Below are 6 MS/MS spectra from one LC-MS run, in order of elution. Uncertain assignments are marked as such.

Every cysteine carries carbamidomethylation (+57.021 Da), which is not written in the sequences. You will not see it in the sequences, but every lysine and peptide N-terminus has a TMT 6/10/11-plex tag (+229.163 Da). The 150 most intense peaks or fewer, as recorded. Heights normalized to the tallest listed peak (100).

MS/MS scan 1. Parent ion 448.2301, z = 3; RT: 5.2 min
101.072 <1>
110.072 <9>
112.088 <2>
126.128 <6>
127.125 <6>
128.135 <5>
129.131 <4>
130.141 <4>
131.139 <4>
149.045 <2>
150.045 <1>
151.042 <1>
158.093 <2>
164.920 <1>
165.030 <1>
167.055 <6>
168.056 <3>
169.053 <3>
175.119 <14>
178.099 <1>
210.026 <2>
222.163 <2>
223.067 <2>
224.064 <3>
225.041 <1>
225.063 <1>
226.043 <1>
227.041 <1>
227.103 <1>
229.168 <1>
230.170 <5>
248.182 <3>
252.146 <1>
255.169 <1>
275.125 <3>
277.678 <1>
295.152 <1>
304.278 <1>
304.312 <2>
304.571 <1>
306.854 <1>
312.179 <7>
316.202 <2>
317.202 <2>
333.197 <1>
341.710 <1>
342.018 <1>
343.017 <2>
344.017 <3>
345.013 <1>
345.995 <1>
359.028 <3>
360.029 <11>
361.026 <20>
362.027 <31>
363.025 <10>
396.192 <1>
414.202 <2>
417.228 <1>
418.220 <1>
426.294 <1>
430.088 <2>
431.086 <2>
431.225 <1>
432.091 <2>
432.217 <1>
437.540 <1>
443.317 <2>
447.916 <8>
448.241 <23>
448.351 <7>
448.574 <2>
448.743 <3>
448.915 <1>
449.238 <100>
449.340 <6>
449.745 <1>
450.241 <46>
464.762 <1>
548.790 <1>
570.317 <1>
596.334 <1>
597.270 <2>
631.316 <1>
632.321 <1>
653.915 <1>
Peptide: unidentified
Precursor neutral mass: 1341.668 Da

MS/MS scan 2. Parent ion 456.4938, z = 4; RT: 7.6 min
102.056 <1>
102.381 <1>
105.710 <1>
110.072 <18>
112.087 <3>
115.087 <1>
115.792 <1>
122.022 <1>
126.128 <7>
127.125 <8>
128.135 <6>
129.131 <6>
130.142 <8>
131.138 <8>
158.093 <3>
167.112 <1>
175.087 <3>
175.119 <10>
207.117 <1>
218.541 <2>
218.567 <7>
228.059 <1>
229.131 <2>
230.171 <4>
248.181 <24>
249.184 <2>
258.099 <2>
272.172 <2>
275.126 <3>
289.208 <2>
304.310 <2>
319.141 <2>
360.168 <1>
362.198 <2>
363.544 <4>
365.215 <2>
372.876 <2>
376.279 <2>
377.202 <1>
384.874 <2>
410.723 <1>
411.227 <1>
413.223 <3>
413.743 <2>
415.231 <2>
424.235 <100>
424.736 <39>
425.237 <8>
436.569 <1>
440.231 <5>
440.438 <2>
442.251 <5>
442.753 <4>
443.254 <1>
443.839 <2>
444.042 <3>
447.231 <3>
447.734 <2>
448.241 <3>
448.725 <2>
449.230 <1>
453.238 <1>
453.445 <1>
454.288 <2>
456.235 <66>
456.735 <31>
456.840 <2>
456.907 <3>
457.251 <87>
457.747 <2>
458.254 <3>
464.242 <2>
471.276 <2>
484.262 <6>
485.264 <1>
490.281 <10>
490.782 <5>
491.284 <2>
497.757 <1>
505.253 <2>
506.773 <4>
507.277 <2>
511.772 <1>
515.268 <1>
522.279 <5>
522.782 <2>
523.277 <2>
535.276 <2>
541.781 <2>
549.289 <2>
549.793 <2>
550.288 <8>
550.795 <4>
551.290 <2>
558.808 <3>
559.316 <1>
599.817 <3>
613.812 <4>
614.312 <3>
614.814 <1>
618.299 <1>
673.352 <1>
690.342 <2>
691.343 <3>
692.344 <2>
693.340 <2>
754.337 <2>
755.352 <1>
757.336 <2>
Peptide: not identified
Precursor neutral mass: 1821.946 Da

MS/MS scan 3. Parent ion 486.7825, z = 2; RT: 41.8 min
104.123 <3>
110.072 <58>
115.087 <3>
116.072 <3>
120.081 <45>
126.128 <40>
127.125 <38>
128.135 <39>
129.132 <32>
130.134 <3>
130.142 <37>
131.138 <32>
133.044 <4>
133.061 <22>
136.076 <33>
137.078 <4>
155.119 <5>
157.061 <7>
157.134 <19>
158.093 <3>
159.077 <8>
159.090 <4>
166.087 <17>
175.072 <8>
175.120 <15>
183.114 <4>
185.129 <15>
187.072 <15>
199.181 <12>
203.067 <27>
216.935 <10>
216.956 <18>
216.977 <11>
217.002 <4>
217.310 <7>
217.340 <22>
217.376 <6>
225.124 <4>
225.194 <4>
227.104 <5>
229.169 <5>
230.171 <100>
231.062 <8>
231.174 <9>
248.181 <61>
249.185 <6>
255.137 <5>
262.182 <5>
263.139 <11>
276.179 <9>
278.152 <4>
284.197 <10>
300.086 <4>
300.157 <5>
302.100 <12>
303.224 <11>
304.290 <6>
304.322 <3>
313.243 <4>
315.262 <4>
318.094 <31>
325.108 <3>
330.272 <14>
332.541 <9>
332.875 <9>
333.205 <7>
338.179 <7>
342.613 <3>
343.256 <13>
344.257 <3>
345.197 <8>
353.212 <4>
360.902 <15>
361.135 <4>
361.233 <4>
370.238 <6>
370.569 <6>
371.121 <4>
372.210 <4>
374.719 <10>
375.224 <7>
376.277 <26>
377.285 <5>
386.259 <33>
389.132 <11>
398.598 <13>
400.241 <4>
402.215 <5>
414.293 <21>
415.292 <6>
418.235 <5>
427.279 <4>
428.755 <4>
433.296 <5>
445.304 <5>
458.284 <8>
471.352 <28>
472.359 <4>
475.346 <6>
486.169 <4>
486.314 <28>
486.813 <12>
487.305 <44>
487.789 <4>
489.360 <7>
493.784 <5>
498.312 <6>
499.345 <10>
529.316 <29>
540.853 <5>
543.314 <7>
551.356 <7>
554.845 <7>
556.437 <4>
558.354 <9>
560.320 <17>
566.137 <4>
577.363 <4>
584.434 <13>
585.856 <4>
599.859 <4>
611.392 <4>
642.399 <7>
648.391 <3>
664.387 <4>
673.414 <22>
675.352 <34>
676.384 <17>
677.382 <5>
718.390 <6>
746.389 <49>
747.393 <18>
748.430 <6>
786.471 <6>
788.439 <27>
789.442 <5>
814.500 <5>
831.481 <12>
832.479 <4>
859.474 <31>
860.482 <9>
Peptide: unassigned
Precursor neutral mass: 971.550 Da

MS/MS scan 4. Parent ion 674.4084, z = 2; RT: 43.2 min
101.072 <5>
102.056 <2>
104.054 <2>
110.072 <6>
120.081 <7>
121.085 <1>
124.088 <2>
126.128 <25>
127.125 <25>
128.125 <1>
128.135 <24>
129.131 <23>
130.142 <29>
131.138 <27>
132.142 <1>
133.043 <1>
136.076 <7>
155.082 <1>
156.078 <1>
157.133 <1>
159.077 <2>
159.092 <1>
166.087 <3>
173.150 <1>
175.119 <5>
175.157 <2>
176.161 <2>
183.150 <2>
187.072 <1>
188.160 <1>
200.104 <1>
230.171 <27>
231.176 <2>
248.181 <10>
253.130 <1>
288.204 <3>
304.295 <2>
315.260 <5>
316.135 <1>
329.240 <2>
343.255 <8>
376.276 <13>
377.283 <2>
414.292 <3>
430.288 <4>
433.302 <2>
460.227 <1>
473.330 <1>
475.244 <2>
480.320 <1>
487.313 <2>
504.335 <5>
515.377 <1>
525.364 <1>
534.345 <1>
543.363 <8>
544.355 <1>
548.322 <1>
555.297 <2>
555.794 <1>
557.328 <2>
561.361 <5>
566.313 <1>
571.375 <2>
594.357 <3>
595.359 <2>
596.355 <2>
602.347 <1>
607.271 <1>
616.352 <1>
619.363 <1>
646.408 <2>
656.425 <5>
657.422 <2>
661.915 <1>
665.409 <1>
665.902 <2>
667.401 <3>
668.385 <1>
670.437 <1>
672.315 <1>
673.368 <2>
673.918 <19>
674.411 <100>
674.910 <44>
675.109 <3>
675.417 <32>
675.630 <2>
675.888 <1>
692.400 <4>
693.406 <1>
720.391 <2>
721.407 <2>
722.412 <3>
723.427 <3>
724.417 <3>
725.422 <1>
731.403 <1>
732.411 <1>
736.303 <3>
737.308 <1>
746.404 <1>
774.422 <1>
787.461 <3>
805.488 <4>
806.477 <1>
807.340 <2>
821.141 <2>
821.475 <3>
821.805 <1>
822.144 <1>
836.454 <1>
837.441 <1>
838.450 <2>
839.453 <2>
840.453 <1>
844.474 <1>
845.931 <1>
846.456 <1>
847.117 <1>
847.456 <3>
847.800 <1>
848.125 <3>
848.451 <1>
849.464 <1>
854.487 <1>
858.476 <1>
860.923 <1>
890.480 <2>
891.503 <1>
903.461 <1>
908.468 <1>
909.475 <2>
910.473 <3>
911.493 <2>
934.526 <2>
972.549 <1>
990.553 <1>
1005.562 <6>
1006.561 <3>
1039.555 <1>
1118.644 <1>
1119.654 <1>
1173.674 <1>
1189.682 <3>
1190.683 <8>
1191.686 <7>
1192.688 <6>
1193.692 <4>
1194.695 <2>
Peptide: LPISM[Oxidation]GQK
Assignment confidence: 25%
Competing matches: none found
Precursor neutral mass: 1346.802 Da
Peak assignments: 376.276 is y1 +K, 504.335 is y2 +Q, 561.361 is y3 +G, 1005.562 is y7, 343.255 is b1 +L, 787.461 is b5, 844.474 is b6 +G, 972.549 is b7 +Q, 487.313 is y2-17, 315.260 is a1, 665.409 is precursor-18^2+, 665.902 is precursor-17^2+, 674.411 is precursor^2+, 101.072 is Imm-Q, 104.054 is Imm-M, 230.171 is intact tag, 126.128 is reporter, 127.125 is reporter, 128.125 is reporter, 128.135 is reporter, 129.131 is reporter, 130.142 is reporter, 131.138 is reporter, 132.142 is reporter M+1, 231.176 is intact tag M+1, 377.283 is y1 M+1, 674.910 is precursor^2+ M+1, 675.417 is precursor^2+ M+2, 1006.561 is y7 M+1

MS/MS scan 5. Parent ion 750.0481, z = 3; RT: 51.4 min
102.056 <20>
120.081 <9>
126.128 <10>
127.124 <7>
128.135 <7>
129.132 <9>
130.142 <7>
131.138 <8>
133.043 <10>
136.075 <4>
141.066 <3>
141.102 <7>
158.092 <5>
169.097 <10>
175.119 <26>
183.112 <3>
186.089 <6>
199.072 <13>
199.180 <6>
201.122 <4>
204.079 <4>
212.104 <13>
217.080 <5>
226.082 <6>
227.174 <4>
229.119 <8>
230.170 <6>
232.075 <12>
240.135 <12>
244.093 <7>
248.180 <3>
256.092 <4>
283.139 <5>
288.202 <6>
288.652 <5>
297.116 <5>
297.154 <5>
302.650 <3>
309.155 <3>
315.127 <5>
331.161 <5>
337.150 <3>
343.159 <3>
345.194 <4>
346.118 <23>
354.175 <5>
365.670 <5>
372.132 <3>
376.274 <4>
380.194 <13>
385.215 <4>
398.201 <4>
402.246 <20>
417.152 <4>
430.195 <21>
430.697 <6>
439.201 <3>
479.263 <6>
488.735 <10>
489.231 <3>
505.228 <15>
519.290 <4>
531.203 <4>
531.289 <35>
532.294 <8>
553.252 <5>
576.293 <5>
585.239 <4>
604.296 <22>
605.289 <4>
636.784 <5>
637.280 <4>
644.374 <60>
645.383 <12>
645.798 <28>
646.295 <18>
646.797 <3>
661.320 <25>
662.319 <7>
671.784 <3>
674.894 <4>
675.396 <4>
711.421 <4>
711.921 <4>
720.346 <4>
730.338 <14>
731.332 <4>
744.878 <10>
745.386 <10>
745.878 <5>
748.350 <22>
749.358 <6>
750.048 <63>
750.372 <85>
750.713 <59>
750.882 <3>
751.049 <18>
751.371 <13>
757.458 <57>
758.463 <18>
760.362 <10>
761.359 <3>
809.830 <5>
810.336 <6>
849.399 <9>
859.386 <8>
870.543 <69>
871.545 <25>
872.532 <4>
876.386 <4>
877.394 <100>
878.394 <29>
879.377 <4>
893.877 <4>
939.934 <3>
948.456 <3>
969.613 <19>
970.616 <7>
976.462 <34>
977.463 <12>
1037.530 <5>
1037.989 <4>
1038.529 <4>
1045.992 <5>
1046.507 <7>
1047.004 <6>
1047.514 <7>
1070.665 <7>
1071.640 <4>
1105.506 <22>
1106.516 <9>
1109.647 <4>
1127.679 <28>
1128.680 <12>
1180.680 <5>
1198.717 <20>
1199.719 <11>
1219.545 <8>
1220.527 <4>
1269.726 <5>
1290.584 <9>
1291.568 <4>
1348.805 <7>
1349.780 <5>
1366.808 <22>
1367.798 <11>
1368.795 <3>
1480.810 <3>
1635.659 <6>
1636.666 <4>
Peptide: unassigned
Precursor neutral mass: 2247.122 Da

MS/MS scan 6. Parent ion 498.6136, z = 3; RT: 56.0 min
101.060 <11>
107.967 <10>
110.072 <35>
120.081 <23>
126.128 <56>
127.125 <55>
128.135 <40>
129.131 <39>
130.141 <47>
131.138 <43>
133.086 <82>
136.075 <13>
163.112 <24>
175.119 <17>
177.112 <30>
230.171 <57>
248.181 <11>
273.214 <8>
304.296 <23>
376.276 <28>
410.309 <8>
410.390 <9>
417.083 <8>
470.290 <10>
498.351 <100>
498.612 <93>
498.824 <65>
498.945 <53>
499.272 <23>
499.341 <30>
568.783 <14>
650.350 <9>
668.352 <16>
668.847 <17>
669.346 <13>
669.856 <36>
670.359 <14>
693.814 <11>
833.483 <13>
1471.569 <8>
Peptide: unidentified
Precursor neutral mass: 1492.819 Da

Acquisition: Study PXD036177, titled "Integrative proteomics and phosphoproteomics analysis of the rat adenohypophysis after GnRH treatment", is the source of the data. The sample material stems from Rattus norvegicus. Experimental condition: material: adenohypophysis; multiplexed conditions: negative control and GnRH (gonadorelin) treated. Peptides were generated by digestion with trypsin. Fragment spectra were generated by HCD and measured on Q Exactive HF.